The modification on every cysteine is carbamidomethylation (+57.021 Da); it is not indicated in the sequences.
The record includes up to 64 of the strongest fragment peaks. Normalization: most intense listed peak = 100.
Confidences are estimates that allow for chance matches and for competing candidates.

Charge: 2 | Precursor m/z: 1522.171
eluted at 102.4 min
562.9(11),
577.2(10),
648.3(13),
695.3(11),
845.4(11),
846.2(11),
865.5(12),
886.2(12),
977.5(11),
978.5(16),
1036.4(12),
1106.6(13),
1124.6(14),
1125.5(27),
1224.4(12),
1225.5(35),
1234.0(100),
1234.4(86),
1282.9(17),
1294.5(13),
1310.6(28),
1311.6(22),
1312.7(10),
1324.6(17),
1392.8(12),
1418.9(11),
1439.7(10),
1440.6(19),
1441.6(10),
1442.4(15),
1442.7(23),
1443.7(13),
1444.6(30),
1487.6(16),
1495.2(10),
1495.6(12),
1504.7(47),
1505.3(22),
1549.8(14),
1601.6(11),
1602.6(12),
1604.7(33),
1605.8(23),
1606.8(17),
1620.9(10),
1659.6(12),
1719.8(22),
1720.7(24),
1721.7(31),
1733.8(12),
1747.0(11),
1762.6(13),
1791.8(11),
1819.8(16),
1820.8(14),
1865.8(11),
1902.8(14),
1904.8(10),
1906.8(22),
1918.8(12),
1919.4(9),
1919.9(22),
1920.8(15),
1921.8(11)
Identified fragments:
- 577.2: b6
- 695.3: y6
- 865.5: y8
- 1106.6: y11-H2O
- 1124.6: y11
- 1225.5: b12
- 1234.0: y22++
- 1310.6: y12
- 1311.6: y12 13C
- 1324.6: b13
- 1441.6: y13
- 1602.6: b15
- 1604.7: y14
- 1605.8: y14 13C
- 1719.8: y15
- 1720.7: y15 13C
- 1733.8: b16
- 1902.8: b17-NH3
Call: GVASFDPGN(deam)EYSVDYMWGTTGIGYNVDK
Estimated probability: 0.50
Close rivals: anything else 0.50
Precursor neutral mass: 3042.327 Da

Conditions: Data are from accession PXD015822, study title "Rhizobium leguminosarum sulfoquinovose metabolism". Sample: Rhizobium cf. leguminosarum. Sample conditions: material: whole cell lysate; treatment: sulfoquinovose. The protein sample was treated with trypsin for digestion. Tandem mass spectra were obtained on LTQ Orbitrap Elite by means of CID fragmentation. Fragment masses are of low resolution, good to about 0.5 m/z.